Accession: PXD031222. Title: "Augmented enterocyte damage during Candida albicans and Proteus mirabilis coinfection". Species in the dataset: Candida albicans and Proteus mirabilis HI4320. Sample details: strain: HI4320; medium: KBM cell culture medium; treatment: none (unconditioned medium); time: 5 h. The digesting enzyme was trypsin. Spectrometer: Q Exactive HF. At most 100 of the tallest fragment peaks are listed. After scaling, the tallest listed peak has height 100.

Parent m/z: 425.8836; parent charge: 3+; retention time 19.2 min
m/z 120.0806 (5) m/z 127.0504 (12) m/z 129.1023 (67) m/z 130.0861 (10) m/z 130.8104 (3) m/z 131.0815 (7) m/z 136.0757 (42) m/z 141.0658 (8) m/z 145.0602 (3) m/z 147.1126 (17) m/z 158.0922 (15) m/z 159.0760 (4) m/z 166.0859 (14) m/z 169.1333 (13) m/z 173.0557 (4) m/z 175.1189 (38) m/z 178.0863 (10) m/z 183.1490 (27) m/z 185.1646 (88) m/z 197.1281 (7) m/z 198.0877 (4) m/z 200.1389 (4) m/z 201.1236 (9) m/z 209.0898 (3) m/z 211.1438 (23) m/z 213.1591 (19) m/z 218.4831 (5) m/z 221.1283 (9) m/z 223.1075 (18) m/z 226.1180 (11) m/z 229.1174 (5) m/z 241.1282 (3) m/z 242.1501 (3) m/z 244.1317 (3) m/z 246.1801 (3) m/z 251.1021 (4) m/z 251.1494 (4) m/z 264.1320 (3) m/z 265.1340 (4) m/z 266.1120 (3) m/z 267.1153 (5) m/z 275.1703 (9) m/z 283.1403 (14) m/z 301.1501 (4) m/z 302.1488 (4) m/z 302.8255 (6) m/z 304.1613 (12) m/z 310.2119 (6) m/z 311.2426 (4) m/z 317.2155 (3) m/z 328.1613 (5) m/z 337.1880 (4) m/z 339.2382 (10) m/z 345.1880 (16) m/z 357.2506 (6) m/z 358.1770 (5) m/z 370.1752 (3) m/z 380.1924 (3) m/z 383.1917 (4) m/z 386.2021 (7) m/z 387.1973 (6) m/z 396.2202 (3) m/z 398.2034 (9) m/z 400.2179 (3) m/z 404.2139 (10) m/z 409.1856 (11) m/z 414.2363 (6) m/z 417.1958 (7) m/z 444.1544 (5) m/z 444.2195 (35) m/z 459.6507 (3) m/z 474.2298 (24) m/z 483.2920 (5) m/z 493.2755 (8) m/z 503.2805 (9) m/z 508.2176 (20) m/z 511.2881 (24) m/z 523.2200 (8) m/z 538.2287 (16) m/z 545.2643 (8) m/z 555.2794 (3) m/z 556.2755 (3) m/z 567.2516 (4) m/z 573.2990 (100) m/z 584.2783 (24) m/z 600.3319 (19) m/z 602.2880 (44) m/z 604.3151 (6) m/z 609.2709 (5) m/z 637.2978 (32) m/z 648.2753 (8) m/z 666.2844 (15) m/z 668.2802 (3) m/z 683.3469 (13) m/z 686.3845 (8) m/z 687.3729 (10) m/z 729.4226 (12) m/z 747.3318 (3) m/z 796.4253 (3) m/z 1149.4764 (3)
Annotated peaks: y1 +R = 175.1189 | y2 +E = 304.1613 | y4 +GM[Oxidation] = 508.2176 | y5 +T = 609.2709 | y6 +G = 666.2844 | b2 +GD = 173.0557 | b3 +K = 301.1501 | b4 +P = 398.2034 | b5 +L = 511.2881 | y1-NH3 = 158.0922 | y3-CH4SO = 387.1973 | y4-CH4SO = 444.2195 | y5-CH4SO = 545.2643 | y6-CH4SO = 602.2880 | y6-H2O = 648.2753 | b3-H2O = 283.1403 | b4-H2O = 380.1924 | b5-H2O = 493.2755 | a2 = 145.0602 | a5 = 483.2920
First choice: GDKPLVGTGM[Oxidation]ER
Probability correct: 0.99
PTMs: oxidation on M10
Chemical formula: C52H90N16O19S
Monoisotopic mass: 1274.6289 Da
Cleavages seen: 9 of 11
Source protein: DNA-directed RNA polymerase subunit beta (rpoB, B4EYU9)
Protein positions: 695-706
Organism: Proteus mirabilis
Measured neutral mass: 1274.629 Da
Probably co-isolated: YSPVEGAK (2+, m/z 425.72): y1 = 147.1126 | b2 = 251.1021 | y3 = 275.1703 | y4 = 404.2139 | y5 = 503.2805 | y6 = 600.3319